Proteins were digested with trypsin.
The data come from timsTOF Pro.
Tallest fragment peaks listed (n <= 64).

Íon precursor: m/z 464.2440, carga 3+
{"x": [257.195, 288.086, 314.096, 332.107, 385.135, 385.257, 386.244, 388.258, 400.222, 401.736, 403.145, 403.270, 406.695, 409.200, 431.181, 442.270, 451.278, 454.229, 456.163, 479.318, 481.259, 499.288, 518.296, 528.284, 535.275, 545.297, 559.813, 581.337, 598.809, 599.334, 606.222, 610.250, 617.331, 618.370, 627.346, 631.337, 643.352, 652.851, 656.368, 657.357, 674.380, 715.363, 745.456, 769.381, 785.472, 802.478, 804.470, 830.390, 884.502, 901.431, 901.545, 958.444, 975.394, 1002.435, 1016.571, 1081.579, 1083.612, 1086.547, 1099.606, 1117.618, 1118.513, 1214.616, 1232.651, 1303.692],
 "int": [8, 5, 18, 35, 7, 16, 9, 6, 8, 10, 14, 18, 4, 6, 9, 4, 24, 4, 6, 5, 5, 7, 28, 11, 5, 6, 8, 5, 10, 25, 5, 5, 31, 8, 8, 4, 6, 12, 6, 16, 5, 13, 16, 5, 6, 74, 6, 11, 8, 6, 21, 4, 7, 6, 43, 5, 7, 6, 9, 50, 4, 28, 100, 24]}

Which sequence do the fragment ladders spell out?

Precursor m/z 464.2440 at 3+ works out to 1389.710 Da neutral mass.

y series, C-terminal residue first, counted from water plus a proton (19.018):
y(n) 403.270: +384.252 = unidentified residues
y(n) 518.296: +115.026 = D
y(n) 745.456: +227.160 = a gap that could be K + V
y(n) 802.478: +57.022 = G
y(n) 901.545: +99.067 = V
y(n) 1016.571: +115.026 = D
y(n) 1117.618: +101.047 = T
y(n) 1232.651: +115.033 = D
y(n) 1303.692: +71.041 = A
Last y ion to whole peptide (MH+): 87.03 = S

Putting the steps together: SADTDVG{227.160}D{384.252}. This is not a full sequence.

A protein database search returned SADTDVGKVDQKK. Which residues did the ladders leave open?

KV weighs 227.163, for the gap of 227.160.
QKK weighs 384.249, for the gap of 384.252.
Whole peptide: calculated 1389.710 Da, measured 1389.710.

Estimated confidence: 99%
Labelled peaks:
- y3+ +QKK, 403.270
- y4+ +D, 518.296
- y6+ +KV, 745.456
- y7+ +G, 802.478
- y7++, 401.736
- y8+ +V, 901.545
- y8++, 451.278
- y9+ +D, 1016.571
- y10+ +T, 1117.618
- y11+ +D, 1232.651
- y12+ +A, 1303.692
- y2-H2O+, 257.195
- y3-H2O+, 385.257
- y3-NH3+, 386.244
- y8-H2O++, 442.270
- y10-H2O+, 1099.606
- y12-H2O++, 643.352
- DTD-H2O internal, 314.096
- DTD internal, 332.107
- DVGK internal, 400.222
- ADTD internal, 403.145